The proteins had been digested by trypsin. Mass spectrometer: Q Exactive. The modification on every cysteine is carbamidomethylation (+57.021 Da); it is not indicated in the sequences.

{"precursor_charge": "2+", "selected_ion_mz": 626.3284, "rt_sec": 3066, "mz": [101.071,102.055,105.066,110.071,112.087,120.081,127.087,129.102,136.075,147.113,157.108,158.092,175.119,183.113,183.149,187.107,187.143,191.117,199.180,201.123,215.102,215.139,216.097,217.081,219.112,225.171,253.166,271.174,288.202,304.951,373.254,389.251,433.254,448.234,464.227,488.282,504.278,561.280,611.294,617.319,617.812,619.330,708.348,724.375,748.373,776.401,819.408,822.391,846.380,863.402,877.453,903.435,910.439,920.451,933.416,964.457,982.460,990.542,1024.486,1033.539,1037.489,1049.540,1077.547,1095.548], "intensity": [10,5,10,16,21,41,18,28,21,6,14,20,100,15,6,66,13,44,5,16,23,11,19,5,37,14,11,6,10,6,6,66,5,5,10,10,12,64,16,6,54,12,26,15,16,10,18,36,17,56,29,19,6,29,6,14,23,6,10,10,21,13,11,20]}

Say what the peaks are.
ion	m/z
y1	175.119
y3	389.251
b6	863.402
precursor-NH3++	617.812
y7	982.460
imm(R-NH3)	112.087
imm(Y)	136.075
y1-NH3	158.092
y8	1095.548
y6	819.408
b6-NH3	846.380
b5	748.373
y1-H2O	157.108
b7	964.457
a8	1049.540
y4	504.278
b4	619.330
b2-NH3	253.166
b8	1077.547
y2	288.202
y2-NH3	271.174
precursor-H2O++	617.319
b3	433.254
imm(E)	102.055

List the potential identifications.
RLYWEDTLR
Assignment confidence: 0.99
Likely also present: EVNGELYCLR, charge 2, m/z 626.80; its peaks: y3 448.234, y4 611.294, y7 910.439, y8 1024.486